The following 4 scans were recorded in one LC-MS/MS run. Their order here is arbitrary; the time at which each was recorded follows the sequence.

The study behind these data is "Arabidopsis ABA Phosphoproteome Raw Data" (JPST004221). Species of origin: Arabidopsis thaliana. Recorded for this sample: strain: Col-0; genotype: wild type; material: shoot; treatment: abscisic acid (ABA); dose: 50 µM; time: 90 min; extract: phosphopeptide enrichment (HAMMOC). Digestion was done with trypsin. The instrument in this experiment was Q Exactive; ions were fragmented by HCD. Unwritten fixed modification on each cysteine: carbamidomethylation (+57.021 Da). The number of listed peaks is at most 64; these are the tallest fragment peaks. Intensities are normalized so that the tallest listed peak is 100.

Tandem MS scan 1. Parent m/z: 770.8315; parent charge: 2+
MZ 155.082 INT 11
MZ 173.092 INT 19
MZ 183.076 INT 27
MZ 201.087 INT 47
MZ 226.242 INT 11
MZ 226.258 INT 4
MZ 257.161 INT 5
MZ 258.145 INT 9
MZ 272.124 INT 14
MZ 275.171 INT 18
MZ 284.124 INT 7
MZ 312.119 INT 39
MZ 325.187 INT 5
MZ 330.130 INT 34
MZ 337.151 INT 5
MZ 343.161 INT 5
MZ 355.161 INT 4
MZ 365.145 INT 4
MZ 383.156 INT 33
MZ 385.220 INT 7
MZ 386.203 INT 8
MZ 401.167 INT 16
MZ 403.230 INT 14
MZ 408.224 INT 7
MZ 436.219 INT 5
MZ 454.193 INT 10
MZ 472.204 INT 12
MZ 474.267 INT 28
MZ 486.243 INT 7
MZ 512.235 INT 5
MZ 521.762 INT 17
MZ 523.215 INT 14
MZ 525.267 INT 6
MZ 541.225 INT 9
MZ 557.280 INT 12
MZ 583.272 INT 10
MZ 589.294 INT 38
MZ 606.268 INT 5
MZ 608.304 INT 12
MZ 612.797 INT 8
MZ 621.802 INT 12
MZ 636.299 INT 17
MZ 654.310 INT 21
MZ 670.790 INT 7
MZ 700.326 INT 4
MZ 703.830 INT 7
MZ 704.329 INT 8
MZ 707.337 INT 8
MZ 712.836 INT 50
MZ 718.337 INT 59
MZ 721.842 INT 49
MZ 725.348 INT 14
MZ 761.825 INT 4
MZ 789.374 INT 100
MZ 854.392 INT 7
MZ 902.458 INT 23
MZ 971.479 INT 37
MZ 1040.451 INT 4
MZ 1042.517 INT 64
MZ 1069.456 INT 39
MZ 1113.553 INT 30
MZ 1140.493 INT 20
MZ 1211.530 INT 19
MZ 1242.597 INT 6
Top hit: EAEAAS(+79.97)LAEDAQQK
Probability: 99%
Fragment annotation: 173.092: a2, 183.076: b2-H2O, 201.087: b2, 257.161: y2-H2O, 258.145: y2-NH3, 272.124: internal-AEA, 275.171: y2, 312.119: b3-H2O, 330.130: b3, 343.161: internal-AEAA, 383.156: b4-H2O, 385.220: y3-H2O, 386.203: y3-NH3, 401.167: b4, 403.230: y3, 454.193: b5-H2O, 472.204: b5, 474.267: y4, 486.243: y9-H3PO4++, 521.762: y10-H3PO4++, 541.225: b6-H3PO4, 557.280: y11-H3PO4++, 589.294: y5, 606.268: y11++, 621.802: y12-H3PO4++, 654.310: b7-H3PO4, 670.790: y12++, 700.326: y6-H2O, 718.337: y6, 721.842: precursor-H3PO4++, 725.348: b8-H3PO4, 761.825: precursor-H2O++, 789.374: y7, 854.392: b9-H3PO4, 902.458: y8, 971.479: y9-H3PO4, 1040.451: b11-H3PO4, 1042.517: y10-H3PO4, 1069.456: y9, 1113.553: y11-H3PO4, 1140.493: y10, 1211.530: y11, 1242.597: y12-H3PO4
RT (min): 43.6

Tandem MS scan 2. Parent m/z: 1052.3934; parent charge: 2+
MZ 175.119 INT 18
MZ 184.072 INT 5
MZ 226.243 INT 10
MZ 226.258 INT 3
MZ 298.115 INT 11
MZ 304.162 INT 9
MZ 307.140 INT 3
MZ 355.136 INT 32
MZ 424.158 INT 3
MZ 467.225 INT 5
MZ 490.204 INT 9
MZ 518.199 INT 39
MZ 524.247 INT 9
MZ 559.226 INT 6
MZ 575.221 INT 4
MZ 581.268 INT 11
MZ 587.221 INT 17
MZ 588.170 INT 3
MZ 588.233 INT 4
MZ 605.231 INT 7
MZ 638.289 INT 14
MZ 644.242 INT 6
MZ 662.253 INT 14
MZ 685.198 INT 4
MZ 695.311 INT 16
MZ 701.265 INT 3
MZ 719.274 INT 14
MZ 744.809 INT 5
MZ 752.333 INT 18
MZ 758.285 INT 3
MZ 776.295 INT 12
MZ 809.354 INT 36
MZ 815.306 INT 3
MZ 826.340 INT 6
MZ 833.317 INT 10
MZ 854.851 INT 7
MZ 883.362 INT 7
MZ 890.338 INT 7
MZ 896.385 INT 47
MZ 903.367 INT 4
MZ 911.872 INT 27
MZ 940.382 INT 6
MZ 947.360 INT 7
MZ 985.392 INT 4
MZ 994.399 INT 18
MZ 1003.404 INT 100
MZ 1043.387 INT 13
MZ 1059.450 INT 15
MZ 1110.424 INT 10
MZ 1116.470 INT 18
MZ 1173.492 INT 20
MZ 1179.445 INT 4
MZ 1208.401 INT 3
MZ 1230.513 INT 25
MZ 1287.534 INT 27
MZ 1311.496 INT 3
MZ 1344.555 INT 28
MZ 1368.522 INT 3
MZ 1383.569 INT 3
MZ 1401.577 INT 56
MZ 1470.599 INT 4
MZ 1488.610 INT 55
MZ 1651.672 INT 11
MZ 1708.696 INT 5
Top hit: S(+79.97)GGGGGYSGGGGGGYSGGGGGGYER
Probability: 99%
Fragment annotation: 175.119: y1, 184.072: b3-H3PO4, 298.115: b5-H3PO4, 304.162: y2, 355.136: b6-H3PO4, 467.225: y3, 518.199: b7-H3PO4, 524.247: y4, 581.268: y5, 605.231: b8-H3PO4, 638.289: y6, 662.253: b9-H3PO4, 685.198: b8-H2O, 695.311: y7, 719.274: b10-H3PO4, 744.809: y18++, 752.333: y8, 776.295: b11-H3PO4, 809.354: y9, 826.340: y19++, 833.317: b12-H3PO4, 854.851: y20++, 883.362: y21++, 890.338: b13-H3PO4, 896.385: y10, 903.367: y22-NH3++, 911.872: y22++, 940.382: y23++, 947.360: b14-H3PO4, 1003.404: precursor-H3PO4++, 1043.387: precursor-H2O++, 1059.450: y11, 1110.424: b15-H3PO4, 1116.470: y12, 1173.492: y13, 1208.401: b15, 1230.513: y14, 1287.534: y15, 1311.496: b18-H3PO4, 1344.555: y16, 1368.522: b19-H3PO4, 1383.569: y17-H2O, 1401.577: y17, 1470.599: y18-H2O, 1488.610: y18, 1651.672: y19, 1708.696: y20
RT (min): 32.3

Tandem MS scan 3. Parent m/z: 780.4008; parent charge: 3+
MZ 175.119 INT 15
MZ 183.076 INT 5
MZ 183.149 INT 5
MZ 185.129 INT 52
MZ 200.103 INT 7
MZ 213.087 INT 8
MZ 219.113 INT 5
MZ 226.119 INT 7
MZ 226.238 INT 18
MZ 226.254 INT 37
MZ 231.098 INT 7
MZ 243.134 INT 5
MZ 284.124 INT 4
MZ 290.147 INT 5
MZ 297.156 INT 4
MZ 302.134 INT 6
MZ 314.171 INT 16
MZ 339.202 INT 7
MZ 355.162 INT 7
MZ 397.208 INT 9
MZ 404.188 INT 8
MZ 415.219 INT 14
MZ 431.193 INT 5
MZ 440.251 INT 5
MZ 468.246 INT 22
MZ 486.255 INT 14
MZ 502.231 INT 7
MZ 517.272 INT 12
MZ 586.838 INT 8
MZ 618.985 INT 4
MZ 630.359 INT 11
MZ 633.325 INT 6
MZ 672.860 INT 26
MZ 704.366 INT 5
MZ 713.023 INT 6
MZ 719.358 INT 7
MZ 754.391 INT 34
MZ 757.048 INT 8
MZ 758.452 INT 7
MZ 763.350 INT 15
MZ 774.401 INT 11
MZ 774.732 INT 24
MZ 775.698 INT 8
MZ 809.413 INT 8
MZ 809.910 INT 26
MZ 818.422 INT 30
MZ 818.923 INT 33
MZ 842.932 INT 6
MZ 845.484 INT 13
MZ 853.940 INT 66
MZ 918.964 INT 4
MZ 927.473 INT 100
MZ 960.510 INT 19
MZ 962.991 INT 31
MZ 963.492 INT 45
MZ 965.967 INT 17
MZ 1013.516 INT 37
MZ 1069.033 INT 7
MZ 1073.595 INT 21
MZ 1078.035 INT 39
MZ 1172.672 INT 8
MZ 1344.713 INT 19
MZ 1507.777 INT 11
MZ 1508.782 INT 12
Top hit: ALETAFAQYGDVIDSKIINDR
Probability: 99%
Fragment annotation: 175.119: y1, 185.129: b2, 200.103: internal-AQ, 213.087: internal-ET-H2O, 219.113: internal-AF, 231.098: internal-ET, 243.134: internal-LE, 284.124: internal-ETA-H2O, 290.147: y2, 302.134: internal-ETA, 314.171: b3, 397.208: b4-H2O, 404.188: y3, 415.219: b4, 468.246: b5-H2O, 486.255: b5, 517.272: y4, 586.838: y10++, 630.359: y5, 633.325: b6, 672.860: y12++, 704.366: b7, 754.391: y13++, 758.452: y6, 774.401: precursor-H2O+++, 774.732: precursor-NH3+++, 809.413: y14-H2O++, 809.910: y14-NH3++, 818.422: y14++, 818.923: y14++ iso1, 845.484: y7, 853.940: y15++, 918.964: y16-NH3++, 927.473: y16++, 960.510: y8, 962.991: y17++, 963.492: y17++ iso1, 1013.516: y18++, 1069.033: y19-H2O++, 1073.595: y9, 1078.035: y19++, 1172.672: y10, 1344.713: y12, 1507.777: y13, 1508.782: y13 iso1
RT (min): 101.9

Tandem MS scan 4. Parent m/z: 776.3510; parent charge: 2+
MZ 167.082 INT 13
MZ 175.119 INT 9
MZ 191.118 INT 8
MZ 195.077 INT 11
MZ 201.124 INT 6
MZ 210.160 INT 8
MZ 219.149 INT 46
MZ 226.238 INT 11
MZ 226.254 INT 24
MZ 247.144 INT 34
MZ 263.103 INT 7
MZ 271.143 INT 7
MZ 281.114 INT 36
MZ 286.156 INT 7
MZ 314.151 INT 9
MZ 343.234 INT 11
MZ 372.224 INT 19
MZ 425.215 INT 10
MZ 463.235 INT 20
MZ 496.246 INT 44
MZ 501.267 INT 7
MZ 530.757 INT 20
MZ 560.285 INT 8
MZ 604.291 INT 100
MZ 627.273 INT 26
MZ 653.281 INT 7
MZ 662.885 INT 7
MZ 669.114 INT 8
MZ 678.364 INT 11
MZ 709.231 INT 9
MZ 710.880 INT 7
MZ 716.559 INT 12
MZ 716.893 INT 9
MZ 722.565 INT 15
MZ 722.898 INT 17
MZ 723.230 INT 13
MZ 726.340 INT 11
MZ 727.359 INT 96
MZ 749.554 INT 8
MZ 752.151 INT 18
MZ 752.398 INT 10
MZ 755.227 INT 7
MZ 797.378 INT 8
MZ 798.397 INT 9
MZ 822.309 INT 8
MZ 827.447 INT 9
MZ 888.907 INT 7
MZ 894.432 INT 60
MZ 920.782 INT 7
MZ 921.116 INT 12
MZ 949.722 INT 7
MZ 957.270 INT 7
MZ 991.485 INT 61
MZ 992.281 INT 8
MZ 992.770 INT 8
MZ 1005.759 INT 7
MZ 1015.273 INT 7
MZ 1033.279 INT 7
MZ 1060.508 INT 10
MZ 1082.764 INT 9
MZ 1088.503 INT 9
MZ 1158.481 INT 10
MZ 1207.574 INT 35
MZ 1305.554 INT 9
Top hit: FVFS(+79.97)PPAVSDYSR
Probability: 99%
Fragment annotation: 175.119: y1, 219.149: a2, 247.144: b2, 425.215: y3, 463.235: b4-H3PO4, 496.246: y9++, 530.757: y10-H3PO4++, 560.285: b5-H3PO4, 604.291: y11-H3PO4++, 627.273: y5, 653.281: y11++, 726.340: y6, 727.359: precursor-H3PO4++, 797.378: y7, 827.447: b8-H3PO4, 894.432: y8, 991.485: y9, 1060.508: y10-H3PO4, 1158.481: y10, 1207.574: y11-H3PO4, 1305.554: y11
RT (min): 99.6